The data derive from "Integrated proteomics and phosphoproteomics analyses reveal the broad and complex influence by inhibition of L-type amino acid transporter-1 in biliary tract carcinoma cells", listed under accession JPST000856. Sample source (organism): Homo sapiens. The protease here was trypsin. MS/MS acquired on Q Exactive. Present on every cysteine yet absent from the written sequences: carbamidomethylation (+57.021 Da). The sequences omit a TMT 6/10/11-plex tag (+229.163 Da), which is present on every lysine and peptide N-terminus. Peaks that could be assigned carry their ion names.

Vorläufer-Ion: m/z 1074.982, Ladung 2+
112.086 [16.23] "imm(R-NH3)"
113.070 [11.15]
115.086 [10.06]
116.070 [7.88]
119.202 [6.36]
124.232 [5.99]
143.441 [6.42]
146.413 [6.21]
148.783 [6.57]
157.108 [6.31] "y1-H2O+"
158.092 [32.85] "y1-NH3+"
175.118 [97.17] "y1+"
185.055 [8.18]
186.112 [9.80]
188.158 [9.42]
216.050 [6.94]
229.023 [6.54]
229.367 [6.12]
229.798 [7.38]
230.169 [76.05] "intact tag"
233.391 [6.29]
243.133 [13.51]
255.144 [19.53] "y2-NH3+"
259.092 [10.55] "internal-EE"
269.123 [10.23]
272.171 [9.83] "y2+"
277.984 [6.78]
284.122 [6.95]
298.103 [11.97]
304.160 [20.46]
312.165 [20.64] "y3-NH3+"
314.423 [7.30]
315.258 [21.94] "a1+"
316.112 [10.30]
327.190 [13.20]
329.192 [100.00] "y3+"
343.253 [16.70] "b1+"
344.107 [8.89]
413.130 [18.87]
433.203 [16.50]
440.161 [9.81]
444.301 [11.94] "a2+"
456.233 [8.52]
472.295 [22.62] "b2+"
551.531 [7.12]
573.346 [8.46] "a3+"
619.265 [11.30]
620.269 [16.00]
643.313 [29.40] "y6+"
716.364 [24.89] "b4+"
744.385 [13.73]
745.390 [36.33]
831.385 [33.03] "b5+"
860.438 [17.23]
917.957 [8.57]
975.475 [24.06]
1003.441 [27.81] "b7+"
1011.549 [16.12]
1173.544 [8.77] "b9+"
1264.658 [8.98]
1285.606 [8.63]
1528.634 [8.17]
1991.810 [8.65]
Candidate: LEEDDGDVAMSDAQDGPR
Probability correct: 0.99
PTMs: only the fixed ones | Matched intensity: 56% | Bonds covered: 10 of 17 | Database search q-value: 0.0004 | Source protein: Nuclear RNA export factor 1 (NXF1, Q9UBU9) | Species: Homo sapiens | Observed mass: 2147.949 Da